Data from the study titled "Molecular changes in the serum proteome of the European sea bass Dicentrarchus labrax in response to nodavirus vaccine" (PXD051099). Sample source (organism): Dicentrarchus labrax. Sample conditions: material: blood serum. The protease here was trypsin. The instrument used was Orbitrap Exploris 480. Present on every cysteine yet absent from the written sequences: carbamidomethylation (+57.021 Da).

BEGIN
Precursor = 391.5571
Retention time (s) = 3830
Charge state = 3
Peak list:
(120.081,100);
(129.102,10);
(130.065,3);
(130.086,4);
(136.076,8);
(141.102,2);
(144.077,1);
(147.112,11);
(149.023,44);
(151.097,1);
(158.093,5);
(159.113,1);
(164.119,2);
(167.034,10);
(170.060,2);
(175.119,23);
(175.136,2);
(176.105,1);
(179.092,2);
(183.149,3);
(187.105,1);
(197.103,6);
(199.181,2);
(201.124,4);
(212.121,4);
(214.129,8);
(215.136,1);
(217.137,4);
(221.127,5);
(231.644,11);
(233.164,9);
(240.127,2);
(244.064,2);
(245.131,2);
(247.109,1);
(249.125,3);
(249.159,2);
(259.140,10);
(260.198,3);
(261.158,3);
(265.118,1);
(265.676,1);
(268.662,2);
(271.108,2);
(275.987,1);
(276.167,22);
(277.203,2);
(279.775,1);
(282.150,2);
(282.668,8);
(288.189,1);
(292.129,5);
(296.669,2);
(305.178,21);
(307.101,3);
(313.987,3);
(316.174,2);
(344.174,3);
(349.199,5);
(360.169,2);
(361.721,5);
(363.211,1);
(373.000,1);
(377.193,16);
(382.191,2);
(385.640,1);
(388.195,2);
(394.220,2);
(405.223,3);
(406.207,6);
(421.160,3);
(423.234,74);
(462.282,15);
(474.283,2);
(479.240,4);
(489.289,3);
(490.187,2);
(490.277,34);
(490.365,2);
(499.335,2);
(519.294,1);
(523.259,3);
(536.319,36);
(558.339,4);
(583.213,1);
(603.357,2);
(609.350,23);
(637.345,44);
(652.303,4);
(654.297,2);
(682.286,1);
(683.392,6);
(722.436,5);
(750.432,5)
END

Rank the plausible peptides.
GRYLFLFTR
Estimated confidence: confident
Runners-up: none found

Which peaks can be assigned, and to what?
imm(F) 120.081, imm(Y) 136.076, y1-NH3 158.093, y1 175.119, b2-NH3 197.103, y3^2 212.121, b2 214.129, internal FT-CO 221.127, internal LF-CO 233.164, internal FT 249.125, y2-NH3 259.140, internal LF 261.158, y4^2 268.662, y2 276.167, a3 349.199, b3-NH3 360.169, b3 377.193, y3-H2O 405.223, y3-NH3 406.207, y3 423.234, a4 462.282, b4 490.277, y4-NH3 519.294, y4 536.319, a5 609.350, b5 637.345, y5 683.392, a6 722.436, b6 750.432

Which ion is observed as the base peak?
Ion imm(F) is the peak at m/z 120.081: the immonium ion of phenylalanine.

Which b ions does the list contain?
b2, b3, b4, b5 and b6.

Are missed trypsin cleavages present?
Missed after R2; count 1.

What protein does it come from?
Uncharacterized protein (LOC127375721, A0A8P4G7J1), residues 144 to 152.